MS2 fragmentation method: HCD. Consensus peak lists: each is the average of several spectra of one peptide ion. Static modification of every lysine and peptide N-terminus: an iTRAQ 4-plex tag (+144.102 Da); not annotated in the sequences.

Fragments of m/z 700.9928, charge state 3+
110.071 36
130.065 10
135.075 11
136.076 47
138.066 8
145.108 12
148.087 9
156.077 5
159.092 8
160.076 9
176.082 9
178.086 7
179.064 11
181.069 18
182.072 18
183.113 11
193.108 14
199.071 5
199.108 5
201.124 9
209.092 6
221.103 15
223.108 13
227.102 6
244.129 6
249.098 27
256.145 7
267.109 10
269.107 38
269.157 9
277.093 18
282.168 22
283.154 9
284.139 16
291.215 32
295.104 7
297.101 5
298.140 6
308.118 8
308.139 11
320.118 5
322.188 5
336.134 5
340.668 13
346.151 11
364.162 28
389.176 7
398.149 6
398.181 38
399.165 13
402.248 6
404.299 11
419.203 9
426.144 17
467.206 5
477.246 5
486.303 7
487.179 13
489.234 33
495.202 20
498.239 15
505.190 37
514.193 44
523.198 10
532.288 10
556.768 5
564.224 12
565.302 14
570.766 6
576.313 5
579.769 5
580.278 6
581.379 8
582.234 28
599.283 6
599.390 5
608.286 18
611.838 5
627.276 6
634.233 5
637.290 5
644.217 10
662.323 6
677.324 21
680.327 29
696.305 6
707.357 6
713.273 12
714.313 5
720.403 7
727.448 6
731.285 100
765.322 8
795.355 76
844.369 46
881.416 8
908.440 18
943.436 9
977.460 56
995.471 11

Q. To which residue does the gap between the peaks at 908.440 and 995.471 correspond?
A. That is a gap of 87.031, so it matches serine (S) (residue mass 87.032).

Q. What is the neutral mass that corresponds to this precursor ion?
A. 2099.957 Da, i.e. (m/z − 1.00728) × 3.

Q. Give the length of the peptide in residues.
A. Length: 16 residues.

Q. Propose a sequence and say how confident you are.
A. HPWDDISYVLPEHMSM
Probability: 99%

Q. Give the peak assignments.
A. imm. H 110.071, imm. Y 136.076, tag ion 145.108, imm. W 159.092, int(IS-H2O) 183.113, int(PE-CO) 199.108, int(IS) 201.124, int(PE-H2O) 209.092, int(PE) 227.102, int(EH-H2O) 249.098, int(PW-CO) 256.145, int(EH) 267.109, int(HM) 269.107, b1+ 282.168, b3++ 283.154, int(PW) 284.139, b4++ 340.668, int(PEH-H2O) 346.151, int(PEH) 364.162, b5-H2O++ 389.176, int(EHM) 398.149, b5++ 398.181, int(PWD) 399.165, int(LPEH) 477.246, y4-H2O+ 487.179, b7-H2O++ 489.234, int(PEHM) 495.202, b7++ 498.239, y4+ 505.190, int(PWDD) 514.193, b3+ 565.302, b8-H2O++ 570.766, b8++ 579.769, b8++ isotope 580.278, int(PEHMS) 582.234, int(PWDDI) 627.276, y5+ 634.233, b4-H2O+ 662.323, b4+ 680.327, y6-H2O+ 713.273, int(PWDDIS) 714.313, y6+ 731.285, b5+ 795.355, y7+ 844.369, b6+ 908.440, y8+ 943.436, b7-H2O+ 977.460, b7+ 995.471

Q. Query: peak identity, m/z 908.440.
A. The signal at m/z 908.440 is annotated b6+: the first 6 residues (HPWDDI), charge 1+.

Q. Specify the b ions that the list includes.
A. b1, b3, b4, b5, b6, b7 and b8.